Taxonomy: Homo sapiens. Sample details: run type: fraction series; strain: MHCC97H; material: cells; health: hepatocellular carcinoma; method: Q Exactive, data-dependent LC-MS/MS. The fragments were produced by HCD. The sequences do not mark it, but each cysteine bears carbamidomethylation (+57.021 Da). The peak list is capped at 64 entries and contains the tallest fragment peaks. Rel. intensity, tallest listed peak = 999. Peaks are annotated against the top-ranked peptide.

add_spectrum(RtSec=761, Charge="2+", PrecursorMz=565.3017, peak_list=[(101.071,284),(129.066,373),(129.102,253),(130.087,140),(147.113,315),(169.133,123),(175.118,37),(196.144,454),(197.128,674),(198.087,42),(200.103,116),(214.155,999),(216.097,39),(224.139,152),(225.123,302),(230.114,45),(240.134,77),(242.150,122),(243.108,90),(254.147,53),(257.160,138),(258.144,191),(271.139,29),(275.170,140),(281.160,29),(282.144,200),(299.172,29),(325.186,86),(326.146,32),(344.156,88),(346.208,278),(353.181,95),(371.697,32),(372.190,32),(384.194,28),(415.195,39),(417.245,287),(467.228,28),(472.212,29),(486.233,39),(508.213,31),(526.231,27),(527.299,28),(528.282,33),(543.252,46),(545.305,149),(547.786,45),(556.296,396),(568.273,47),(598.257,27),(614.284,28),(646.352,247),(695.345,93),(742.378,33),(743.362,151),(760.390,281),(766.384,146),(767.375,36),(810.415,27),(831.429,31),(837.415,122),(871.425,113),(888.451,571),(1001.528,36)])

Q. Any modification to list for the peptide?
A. Negative.

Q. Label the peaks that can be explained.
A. 147.113 is y(1) +K | 275.170 is y(2) +Q | 346.208 is y(3) +A | 417.245 is y(4) +A | 545.305 is y(5) +Q | 646.352 is y(6) +T | 760.390 is y(7) +N | 831.429 is y(8) +A | 888.451 is y(9) +G | 1001.528 is y(10) +I | 242.150 is b(2) +QI | 299.172 is b(3) +G | 129.102 is y(1)-H2O | 130.087 is y(1)-NH3 | 257.160 is y(2)-H2O | 258.144 is y(2)-NH3 | 528.282 is y(5)-NH3 | 742.378 is y(7)-H2O | 743.362 is y(7)-NH3 | 371.697 is y(7)-H2O²⁺ | 372.190 is y(7)-NH3²⁺ | 871.425 is y(9)-NH3 | 224.139 is b(2)-H2O | 225.123 is b(2)-NH3 | 281.160 is b(3)-H2O | 282.144 is b(3)-NH3 | 353.181 is b(4)-NH3 | 467.228 is b(5)-NH3 | 568.273 is b(6)-NH3 | 695.345 is b(7)-H2O | 766.384 is b(8)-H2O | 767.375 is b(8)-NH3 | 837.415 is b(9)-H2O | 101.071 is a(1) | 214.155 is a(2) | 556.296 is precursor-H2O²⁺ | 129.066 is int. GA | 198.087 is int. NT-H2O | 200.103 is int. QA | 216.097 is int. NT | 230.114 is int. TQ | 243.108 is int. GAN | 271.139 is int. QAA | 326.146 is int. NTQ-H2O | 344.156 is int. NTQ | 415.195 is int. ANTQ

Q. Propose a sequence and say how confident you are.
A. QIGANTQAAQK - almost certain, 99%

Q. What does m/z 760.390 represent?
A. That's y(7) at m/z 760.390, in other words the last 7 residues (NTQAAQK), charge 1+.

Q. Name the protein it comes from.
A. Liver carboxylesterase 1 (CES1, P23141), residues 528 to 538.

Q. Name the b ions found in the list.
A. b2 and b3.

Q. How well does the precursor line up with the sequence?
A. Taking 565.3016 as the calculated m/z, the error equals +0.1 ppm.